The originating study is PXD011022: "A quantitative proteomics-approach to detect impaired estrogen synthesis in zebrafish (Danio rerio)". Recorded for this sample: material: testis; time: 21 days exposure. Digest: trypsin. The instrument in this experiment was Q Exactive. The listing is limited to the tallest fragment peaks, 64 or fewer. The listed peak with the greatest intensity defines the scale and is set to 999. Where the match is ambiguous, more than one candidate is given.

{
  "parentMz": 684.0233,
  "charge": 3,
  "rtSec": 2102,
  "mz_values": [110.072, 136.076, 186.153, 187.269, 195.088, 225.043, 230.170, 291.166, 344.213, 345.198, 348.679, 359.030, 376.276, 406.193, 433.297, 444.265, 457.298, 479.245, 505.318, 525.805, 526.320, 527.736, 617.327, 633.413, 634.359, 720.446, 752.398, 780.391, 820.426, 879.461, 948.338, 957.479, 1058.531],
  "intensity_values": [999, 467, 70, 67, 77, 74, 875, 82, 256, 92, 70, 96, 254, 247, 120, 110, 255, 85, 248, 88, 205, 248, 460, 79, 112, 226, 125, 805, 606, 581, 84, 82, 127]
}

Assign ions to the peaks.
y1 +K(+229.16) at 376.276; y2 +G at 433.297; y4 +SL at 633.413; y5 +S at 720.446; b1 +(+229.16)-D at 345.198; b2 +V at 444.265; b3++ +H at 291.166; b4++ +D at 348.679; b5++ +D at 406.193; b7++ +QD at 527.736; Imm-H at 110.072; Imm-Y at 136.076; intact tag at 230.170

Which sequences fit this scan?
* (+229.16)-DVHDDQDYLSSLGK(+229.16) | 90%

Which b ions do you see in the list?
b1, b2, b3, b4, b5 and b7.

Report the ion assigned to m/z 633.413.
For m/z 633.413, the assignment is y4: the last 4 residues (SLGK), charge 1+.